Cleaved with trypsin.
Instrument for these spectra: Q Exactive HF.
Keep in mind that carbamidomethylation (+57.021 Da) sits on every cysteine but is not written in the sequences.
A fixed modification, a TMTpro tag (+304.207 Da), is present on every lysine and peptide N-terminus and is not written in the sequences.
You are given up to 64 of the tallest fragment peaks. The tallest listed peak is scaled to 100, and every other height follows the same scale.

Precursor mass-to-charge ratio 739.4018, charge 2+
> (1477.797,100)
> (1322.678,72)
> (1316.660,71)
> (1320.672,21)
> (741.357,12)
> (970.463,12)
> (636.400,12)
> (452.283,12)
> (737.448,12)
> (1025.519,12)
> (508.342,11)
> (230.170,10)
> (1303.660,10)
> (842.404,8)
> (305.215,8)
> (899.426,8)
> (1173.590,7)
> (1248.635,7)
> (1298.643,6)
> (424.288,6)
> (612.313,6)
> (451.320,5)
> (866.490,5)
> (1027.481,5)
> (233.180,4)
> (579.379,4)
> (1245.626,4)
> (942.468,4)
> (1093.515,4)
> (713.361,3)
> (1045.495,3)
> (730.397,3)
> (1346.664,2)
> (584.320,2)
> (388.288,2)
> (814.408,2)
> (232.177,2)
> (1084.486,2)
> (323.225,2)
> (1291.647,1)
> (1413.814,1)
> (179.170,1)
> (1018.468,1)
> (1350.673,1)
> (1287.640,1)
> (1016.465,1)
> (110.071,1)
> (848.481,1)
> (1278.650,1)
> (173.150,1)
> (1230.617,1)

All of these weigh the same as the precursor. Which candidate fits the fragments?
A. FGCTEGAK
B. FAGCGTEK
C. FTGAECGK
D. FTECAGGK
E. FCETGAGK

Candidate E. Counting the matched b and y ions gives 5 for A, 3 for B, 5 for C, 7 for D and 13 for E.

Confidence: 99%
Peak identities:
1477.80	p
741.36	b3
970.46	b6
636.40	y4
452.28	b1
737.45	y5
508.34	y2
842.40	b4
305.22	whole tag
899.43	b5
424.29	a1
612.31	b2
451.32	y1
866.49	y6
1027.48	b7
579.38	y3
942.47	a6
713.36	a3
730.40	p-H2O^2
584.32	a2
814.41	a4
848.48	y6-H2O